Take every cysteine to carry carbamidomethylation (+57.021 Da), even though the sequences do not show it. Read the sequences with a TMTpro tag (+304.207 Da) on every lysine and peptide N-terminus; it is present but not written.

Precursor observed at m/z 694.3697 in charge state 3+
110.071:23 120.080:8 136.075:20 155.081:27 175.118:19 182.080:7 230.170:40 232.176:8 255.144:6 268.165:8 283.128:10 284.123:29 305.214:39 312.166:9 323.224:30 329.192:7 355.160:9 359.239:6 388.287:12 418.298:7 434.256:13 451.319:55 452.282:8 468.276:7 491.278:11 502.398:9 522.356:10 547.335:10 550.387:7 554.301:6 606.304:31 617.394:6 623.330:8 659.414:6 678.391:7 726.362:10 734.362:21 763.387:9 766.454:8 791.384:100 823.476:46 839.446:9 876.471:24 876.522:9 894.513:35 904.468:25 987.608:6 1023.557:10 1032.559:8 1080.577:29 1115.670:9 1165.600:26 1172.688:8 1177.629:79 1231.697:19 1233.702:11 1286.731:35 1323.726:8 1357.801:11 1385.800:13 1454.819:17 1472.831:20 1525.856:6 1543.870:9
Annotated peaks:
155.081,PG internal
175.118,y(1)
255.144,y(2)-17
268.165,GIP internal
284.123,PGE internal
305.214,whole tag
312.166,y(3)-17
329.192,y(3)
355.160,PGEA internal
434.256,b(1)
491.278,b(2)
606.304,b(3)
678.391,y(7)-17
734.362,b(4)
763.387,a(5)
766.454,y(8)
791.384,b(5)
823.476,y(9)
876.471,a(6)
894.513,y(10)
904.468,b(6)
1023.557,y(11)
1080.577,y(12)
1177.629,y(13)
Sequences that fit:
* Q(deam)GDQGIPGEAGAPGLVGPR, high, 99%
Mods: deamidation on Q1 | Elemental formula: C83[13C]7H146N24[15N]2O30 | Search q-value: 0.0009 | Taxon: Mus musculus | Observed mass: 2080.087 Da | Residues whose order the peaks leave open: A12-V16, G17-P18

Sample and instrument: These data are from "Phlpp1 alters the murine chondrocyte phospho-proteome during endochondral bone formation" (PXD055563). Taxonomy: Mus musculus. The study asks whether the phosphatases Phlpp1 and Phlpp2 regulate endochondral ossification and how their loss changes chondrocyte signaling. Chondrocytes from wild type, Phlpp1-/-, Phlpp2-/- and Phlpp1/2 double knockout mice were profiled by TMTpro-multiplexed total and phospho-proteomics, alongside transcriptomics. Sample conditions: material: chondrocytes; extract: total protein (unenriched); fraction: 01. Peptides were generated by digestion with trypsin. Instrument used: Orbitrap Fusion Lumos.